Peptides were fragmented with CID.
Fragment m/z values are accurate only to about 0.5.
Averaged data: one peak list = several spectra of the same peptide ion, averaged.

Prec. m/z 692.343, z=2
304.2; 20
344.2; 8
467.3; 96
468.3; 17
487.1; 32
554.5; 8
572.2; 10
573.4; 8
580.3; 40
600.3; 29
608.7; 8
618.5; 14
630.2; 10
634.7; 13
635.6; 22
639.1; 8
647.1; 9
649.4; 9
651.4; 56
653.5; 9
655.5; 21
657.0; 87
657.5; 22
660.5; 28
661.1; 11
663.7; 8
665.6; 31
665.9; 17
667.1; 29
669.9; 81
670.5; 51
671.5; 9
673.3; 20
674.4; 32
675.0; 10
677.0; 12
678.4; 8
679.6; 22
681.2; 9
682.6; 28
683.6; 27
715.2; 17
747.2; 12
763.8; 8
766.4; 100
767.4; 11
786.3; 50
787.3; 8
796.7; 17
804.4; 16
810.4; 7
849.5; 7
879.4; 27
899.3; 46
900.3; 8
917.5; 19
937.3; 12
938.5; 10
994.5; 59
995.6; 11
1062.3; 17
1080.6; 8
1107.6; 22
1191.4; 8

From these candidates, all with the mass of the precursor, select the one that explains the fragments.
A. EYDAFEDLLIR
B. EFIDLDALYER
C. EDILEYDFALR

Pick B, EFIDLDALYER.

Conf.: very high, 99%
Marked peaks: 304.2 = y2, 467.3 = y3, 468.3 = y3 M+1, 554.5 = y9^2+, 580.3 = y4, 600.3 = b5-H2O, 651.4 = y5, 766.4 = y6, 767.4 = y6 M+1, 786.3 = b7-H2O, 787.3 = b7-H2O M+1, 804.4 = b7, 879.4 = y7, 917.5 = b8, 994.5 = y8, 995.6 = y8 M+1, 1080.6 = b9, 1107.6 = y9